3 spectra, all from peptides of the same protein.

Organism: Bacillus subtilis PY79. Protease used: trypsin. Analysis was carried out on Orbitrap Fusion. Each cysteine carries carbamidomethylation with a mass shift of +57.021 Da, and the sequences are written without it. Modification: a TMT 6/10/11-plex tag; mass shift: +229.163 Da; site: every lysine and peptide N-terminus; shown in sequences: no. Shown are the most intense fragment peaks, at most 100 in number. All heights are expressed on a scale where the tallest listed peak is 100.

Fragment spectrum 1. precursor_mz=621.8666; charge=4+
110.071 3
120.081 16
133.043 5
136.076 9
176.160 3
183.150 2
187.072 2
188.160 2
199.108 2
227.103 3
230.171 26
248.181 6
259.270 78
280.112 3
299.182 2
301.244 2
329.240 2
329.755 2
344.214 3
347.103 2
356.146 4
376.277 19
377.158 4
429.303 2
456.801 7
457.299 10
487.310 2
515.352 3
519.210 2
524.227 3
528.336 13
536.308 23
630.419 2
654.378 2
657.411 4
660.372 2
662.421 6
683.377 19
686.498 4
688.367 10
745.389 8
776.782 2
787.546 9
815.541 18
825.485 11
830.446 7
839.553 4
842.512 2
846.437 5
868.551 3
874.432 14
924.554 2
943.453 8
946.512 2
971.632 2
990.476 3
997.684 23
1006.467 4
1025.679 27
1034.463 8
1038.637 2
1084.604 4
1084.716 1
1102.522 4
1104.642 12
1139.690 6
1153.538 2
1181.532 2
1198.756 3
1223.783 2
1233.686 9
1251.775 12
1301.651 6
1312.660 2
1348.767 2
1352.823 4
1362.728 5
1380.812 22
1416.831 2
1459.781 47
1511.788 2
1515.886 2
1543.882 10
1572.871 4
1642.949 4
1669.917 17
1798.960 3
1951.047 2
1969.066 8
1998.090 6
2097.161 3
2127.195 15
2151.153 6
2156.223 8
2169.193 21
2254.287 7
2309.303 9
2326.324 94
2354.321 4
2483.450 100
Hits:
- VKEPLPEEYVYFRK (99%)
Ion assignments:
y1 +K	376.277
y4 +YFR	842.512
y6 +YV	1104.642
y7 +E	1233.686
y8 +E	1362.728
y9 +P	1459.781
y10 +L	1572.871
y11 +P	1669.917
y12 +E	1798.960
y13 +K	2156.223
b1 +V	329.240
b2 +K	686.498
b3 +E	815.541
b4 2+ +P	456.801
b5 +L	1025.679
b7 +PE	1251.775
b8 +E	1380.812
b9 +Y	1543.882
b10 +V	1642.949
y2-NH3	515.352
y3-NH3	662.421
y4-NH3	825.485
y5-NH3	924.554
a1	301.244
a3	787.546
a5	997.684
a7	1223.783
a8	1352.823
a9	1515.886
int. PEE	356.146
int. PEEY	519.210
F immonium	120.081
Y immonium	136.076
intact tag	230.171

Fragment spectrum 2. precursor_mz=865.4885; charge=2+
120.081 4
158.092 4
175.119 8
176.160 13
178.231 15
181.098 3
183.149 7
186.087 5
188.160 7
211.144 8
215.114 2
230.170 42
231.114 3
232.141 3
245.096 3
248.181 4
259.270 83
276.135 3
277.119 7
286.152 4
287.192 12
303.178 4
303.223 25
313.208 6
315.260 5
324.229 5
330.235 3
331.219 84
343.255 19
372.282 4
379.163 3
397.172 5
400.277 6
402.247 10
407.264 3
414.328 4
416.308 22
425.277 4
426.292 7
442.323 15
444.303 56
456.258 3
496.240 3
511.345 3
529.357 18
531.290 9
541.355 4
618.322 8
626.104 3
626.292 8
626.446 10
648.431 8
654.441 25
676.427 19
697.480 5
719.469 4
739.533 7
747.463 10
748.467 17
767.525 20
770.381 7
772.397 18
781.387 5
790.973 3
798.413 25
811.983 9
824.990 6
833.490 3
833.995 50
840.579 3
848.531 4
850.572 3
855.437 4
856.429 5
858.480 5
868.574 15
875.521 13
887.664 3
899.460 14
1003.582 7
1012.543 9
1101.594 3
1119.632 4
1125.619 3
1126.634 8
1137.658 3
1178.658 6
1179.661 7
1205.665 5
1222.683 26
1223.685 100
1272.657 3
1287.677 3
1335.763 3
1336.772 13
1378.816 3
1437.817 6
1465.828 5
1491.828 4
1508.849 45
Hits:
- TLPLLTPM(ox)SEVAGR (99%)
Ion assignments:
y1 +R	175.119
y2 +G	232.141
y3 +A	303.178
y4 +V	402.247
y5 +E	531.290
y6 +S	618.322
b1 +T	331.219
b2 +L	444.303
b3 +P	541.355
b4 +L	654.441
b5 +L	767.525
b6 +T	868.574
y1-NH3	158.092
y2-NH3	215.114
y3-NH3	286.152
y8-CH4SO	798.413
y9-CH4SO	899.460
y10-CH4SO	1012.543
y12-CH4SO	1222.683
y13-CH4SO	1335.763
b2-H2O	426.292
a1	303.223
a2	416.308
a4	626.446
a5	739.533
a6	840.579
precursor-CH4SO 2+	833.490
int. LPL	324.229
int. PLLT	425.277
intact tag	230.170
Probably co-isolated: LVSFAQQNM(ox)GGGQF, 2+, precursor 864.93. Ions: b2 442.323, b3 529.357, b4 676.427, b5 747.463, b6 875.521, b7 1003.582

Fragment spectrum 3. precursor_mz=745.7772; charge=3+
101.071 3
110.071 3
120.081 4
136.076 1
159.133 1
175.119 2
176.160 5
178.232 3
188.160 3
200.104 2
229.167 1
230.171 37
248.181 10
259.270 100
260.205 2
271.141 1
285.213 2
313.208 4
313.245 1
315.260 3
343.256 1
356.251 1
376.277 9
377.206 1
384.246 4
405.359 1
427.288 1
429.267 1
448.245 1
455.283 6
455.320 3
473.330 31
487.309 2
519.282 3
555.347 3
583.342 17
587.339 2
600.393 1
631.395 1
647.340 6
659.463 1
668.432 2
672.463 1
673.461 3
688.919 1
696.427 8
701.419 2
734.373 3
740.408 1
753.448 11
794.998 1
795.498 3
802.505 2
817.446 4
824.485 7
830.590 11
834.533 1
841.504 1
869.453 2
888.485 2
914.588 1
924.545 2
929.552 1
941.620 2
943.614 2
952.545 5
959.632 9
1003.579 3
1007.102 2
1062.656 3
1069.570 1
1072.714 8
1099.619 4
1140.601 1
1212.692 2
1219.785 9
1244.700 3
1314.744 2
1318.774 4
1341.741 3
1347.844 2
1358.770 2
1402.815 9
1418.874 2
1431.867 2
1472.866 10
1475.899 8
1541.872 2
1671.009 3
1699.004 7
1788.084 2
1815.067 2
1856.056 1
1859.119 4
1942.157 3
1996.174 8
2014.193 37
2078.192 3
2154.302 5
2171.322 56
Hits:
- M(ox)AAQIGAQFLEKPK (99%)
Ion assignments:
y1 +K	376.277
y2 +P	473.330
y3 +K	830.590
y4 +E	959.632
y5 +L	1072.714
y6 +F	1219.785
y7 +Q	1347.844
y8 +A	1418.874
y9 +G	1475.899
y10 2+ +I	794.998
y12 +AQ	1788.084
y13 +A	1859.119
b1 +M(ox)	377.206
b2 +A	448.245
b3 +A	519.282
b4 +Q	647.340
b6 +IG	817.446
b7 +A	888.485
y2-H2O	455.320
y4-H2O	941.620
b2-CH4SO	384.246
b3-CH4SO	455.283
b4-CH4SO	583.342
b5-CH4SO	696.427
b6-CH4SO	753.448
b7-CH4SO	824.485
b8-CH4SO	952.545
b9-CH4SO	1099.619
b10-CH4SO	1212.692
b11-CH4SO	1341.741
b12-CH4SO	1699.004
int. AAQ	271.141
int. LEK	600.393
Q immonium	101.071
F immonium	120.081
intact tag	230.171

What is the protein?
Alanine dehydrogenase (ald, Q08352).

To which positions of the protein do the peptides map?
VKEPLPEEYVYFRK (73-86), TLPLLTPMSEVAGR (124-137), MAAQIGAQFLEKPK (138-151).

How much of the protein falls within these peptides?
42 of 378 residues covered (11%).